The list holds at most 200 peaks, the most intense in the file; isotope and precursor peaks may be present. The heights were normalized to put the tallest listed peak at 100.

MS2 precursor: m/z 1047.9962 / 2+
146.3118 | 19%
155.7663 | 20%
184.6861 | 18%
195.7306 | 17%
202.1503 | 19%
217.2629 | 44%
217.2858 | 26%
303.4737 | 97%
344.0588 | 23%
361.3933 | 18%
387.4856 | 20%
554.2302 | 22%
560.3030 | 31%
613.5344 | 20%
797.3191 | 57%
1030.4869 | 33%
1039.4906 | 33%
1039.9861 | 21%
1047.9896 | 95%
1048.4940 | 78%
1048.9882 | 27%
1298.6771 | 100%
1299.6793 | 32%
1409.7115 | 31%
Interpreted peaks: 560.3030: y5 | 1298.6771: y12 | 554.2302: b5 | 797.3191: b7 +DQ | 1409.7115: y13-17 | 1039.4906: precursor-17(2+) | 1047.9896: precursor(2+) | 1039.9861: precursor-17(2+) isotope | 1048.4940: precursor(2+) isotope | 1048.9882: precursor(2+) 2nd isotope | 1299.6793: y12 isotope
ID: SNNHTDQPSGQQQLAENVK
Conf.: toss-up, 60%
Next best: -
Measured neutral mass: 2093.978 Da

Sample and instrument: Source species: Drosophila melanogaster. The peptides result from digestion with trypsin. Instrument: Q Exactive HF; fragmentation: HCD.